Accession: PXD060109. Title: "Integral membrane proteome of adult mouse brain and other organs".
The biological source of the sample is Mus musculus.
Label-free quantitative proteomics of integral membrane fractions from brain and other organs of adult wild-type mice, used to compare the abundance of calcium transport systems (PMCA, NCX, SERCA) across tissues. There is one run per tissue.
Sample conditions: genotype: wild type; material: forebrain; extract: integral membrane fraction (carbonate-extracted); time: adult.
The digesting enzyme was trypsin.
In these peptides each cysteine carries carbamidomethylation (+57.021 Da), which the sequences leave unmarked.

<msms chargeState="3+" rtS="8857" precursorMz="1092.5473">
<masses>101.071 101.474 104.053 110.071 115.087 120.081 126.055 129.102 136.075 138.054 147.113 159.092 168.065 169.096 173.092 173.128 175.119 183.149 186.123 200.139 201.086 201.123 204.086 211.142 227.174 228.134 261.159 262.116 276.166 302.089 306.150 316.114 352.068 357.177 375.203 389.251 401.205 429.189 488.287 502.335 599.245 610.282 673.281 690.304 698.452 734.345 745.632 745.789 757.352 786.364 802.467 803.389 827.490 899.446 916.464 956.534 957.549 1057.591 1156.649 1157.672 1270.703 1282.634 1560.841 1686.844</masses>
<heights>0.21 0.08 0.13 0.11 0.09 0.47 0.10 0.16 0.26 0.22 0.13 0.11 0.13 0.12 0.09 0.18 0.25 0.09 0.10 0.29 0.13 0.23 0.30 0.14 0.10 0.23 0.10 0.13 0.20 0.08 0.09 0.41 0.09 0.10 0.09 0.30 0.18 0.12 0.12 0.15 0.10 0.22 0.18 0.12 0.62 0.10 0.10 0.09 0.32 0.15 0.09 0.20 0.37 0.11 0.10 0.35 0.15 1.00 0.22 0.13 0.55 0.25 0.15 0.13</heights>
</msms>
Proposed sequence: AEDIFNLLQDLMQCNSINVTEEPVIITR 0.99
Chemical formula: C141H231N37O48S2
Calculated monoisotopic mass: 3274.6214 Da
Share of listed intensity explained: 65%
Protein match: Fibroblast growth factor receptor substrate 3 (Frs3, Q91WJ0)
Neutral mass: 3274.620 Da
Order not shown by the fragments: A1-E2, F5-N6, Q9-I17, P23-V24
Labelled peaks:
175.119 → y1
276.166 → y2
389.251 → y3
502.335 → y4
698.452 → y6
827.490 → y7
956.534 → y8
1057.591 → y9
1156.649 → y10
1270.703 → y11
201.086 → b2
316.114 → b3
429.189 → b4
690.304 → b6
803.389 → b7
916.464 → b8
186.123 → y3-18^2
673.281 → b6-17
786.364 → b7-17
899.446 → b8-17
173.092 → a2
173.128 → internal SI-28
200.139 → internal NL-28
201.123 → internal SI
227.174 → internal LL
228.134 → internal NL
261.159 → internal IF
262.116 → internal FN
357.177 → internal LQD
375.203 → internal IFN
488.287 → internal IFNL
101.071 → imm(Q)
104.053 → imm(M)
120.081 → imm(F)